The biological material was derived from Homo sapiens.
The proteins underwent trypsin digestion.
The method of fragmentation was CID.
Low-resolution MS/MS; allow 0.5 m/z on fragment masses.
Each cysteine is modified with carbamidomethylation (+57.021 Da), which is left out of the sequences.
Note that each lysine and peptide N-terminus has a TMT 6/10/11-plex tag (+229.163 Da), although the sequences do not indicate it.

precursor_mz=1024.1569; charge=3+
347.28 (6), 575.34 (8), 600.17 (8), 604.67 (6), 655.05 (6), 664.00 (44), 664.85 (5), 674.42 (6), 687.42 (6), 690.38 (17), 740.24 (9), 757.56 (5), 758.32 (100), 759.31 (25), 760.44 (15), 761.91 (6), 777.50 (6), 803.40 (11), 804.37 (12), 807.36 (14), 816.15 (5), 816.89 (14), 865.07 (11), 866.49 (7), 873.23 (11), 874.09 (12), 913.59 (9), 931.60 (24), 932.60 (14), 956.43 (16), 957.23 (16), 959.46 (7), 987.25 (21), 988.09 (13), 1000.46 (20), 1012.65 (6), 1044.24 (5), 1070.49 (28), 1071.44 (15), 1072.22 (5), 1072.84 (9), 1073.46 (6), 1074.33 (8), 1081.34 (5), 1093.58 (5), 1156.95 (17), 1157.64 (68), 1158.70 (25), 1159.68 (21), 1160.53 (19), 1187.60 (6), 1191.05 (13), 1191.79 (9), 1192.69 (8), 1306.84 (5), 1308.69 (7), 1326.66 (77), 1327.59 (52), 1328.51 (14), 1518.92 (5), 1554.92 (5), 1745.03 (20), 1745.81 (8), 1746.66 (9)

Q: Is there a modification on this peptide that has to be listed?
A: No, there is none to report.

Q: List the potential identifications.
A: APSDSAPGCSPCTGGLPANIQLDIDGDR
Est. probability: 99%

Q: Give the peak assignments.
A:
347.28 → y3
575.34 → y5
690.38 → y6
803.40 → y7
931.60 → y8
1158.70 → y10
1326.66 → y12
664.00 → y12^2+
777.50 → y15^2+
1000.46 → y19^2+
1156.95 → y22^2+
687.42 → b5
758.32 → b6
1745.03 → b16
873.23 → b16^2+
1070.49 → b20^2+
1191.05 → b22^2+
913.59 → y8-18
1308.69 → y12-18
740.24 → y14-18^2+
759.31 → b6 isotope
932.60 → y8 isotope
1327.59 → y12 isotope